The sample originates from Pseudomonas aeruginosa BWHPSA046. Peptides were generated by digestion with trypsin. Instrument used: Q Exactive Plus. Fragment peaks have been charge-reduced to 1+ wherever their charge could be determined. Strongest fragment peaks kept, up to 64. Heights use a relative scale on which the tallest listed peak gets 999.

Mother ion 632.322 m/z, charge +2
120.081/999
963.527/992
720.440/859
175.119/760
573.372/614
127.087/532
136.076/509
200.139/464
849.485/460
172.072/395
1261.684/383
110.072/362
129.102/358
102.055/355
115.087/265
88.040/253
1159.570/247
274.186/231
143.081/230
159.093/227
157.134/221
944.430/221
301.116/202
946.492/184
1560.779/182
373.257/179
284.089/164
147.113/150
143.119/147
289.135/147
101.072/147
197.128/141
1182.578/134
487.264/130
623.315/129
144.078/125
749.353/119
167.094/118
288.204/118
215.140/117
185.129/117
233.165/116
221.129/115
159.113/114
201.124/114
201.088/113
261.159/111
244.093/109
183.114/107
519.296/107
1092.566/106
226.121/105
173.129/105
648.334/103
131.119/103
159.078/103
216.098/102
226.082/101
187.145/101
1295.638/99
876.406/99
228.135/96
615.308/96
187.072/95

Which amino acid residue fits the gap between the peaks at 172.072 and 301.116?
A difference of 129.044 is observed; it matches glutamate (E), residue mass 129.043.

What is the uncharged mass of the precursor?
It comes to 1262.629 Da, via (m/z − 1.00728) × 2.

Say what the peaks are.
E immonium: 102.055
F immonium: 120.081
a2: 144.078
int. GE-CO: 159.078
b2: 172.072
int. SL-CO: 173.129
y1: 175.119
int. SL-H2O: 183.114
int. GE: 187.072
int. SL: 201.124
int. EN-CO: 216.098
int. EN-H2O: 226.082
int. EN: 244.093
y2: 274.186
b3-NH3: 284.089
b3: 301.116
y3: 373.257
y5: 573.372
precursor-H2O++: 623.315
y6: 720.440
y7: 849.485
y8-NH3: 946.492
y8: 963.527
y9: 1092.566

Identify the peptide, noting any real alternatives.
NGENEFSLVVR, probability 0.99

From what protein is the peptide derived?
2-heptyl-4(1H)-quinolone synthase subunit PqsC (pqsC, Q9I4X1), residues 51 to 61.